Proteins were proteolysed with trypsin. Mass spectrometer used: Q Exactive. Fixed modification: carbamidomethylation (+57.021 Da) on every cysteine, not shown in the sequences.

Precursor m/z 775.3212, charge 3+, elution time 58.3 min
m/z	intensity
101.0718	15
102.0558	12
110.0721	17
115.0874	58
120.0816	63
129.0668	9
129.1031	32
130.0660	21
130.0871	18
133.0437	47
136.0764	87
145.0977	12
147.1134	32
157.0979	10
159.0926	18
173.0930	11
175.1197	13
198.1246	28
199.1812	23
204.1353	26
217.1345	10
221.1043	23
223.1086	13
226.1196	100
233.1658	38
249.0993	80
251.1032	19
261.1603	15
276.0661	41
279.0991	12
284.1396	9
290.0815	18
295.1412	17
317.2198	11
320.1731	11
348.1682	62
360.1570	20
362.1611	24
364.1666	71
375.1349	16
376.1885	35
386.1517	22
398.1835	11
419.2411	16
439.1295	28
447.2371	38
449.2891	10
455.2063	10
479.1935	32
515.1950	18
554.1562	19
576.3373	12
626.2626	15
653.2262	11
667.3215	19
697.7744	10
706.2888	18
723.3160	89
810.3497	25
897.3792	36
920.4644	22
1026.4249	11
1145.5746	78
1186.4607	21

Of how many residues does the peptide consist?
Peptide length = 19 residues.

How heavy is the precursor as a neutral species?
2322.942 Da, the result of (m/z minus 1.00728) times 3.

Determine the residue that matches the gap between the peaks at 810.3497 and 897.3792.
The step is 87.0295; serine (S) has residue mass 87.0320 and matches it.

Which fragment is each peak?
147.1134 y1, 204.1353 y2, 364.1666 y3, 479.1935 y4, 626.2626 y5, 723.3160 y6, 362.1611 y6^2, 810.3497 y7, 897.3792 y8, 1026.4249 y9, 1186.4607 y10, 706.2888 y12^2, 261.1603 b2, 376.1885 b3, 129.1031 y1-H2O, 130.0871 y1-NH3, 697.7744 y12-NH3^2, 233.1658 a2, 360.1570 int(PFD), 375.1349 int(CDV), 386.1517 int(PQC), 439.1295 int(DYC), 515.1950 int(PQCE), 554.1562 int(DYCD), 101.0718 Q immonium, 102.0558 E immonium, 120.0816 F immonium, 133.0437 C(cam) immonium, 136.0764 Y immonium

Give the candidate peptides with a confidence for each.
LFDYCDVPQCESSPFDCGK 0.99

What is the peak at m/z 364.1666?
Peak m/z 364.1666 -> y3: the last 3 residues (CGK), charge 1+.

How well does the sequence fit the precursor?
We calculate m/z 775.3150, so the error is +8.0 ppm.